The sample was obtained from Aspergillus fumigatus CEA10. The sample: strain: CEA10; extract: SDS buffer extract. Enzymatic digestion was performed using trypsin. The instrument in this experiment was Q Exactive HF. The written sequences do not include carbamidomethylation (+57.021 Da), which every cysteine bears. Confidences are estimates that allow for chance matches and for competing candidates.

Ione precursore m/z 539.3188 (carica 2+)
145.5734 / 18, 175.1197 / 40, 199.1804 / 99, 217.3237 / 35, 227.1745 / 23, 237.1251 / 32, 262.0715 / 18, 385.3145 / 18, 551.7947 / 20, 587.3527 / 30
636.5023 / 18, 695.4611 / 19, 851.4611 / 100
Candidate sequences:
1) IITYGELLR [strong]
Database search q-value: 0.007
Protein's organism: Aspergillus fumigatus
Precursor neutral mass: 1076.623 Da
Order not shown by the fragments: T3-Y4, G5-L8
Ions assigned:
- 175.1197: y1
- 199.1804: a2
- 227.1745: b2
- 587.3527: y5
- 851.4611: y7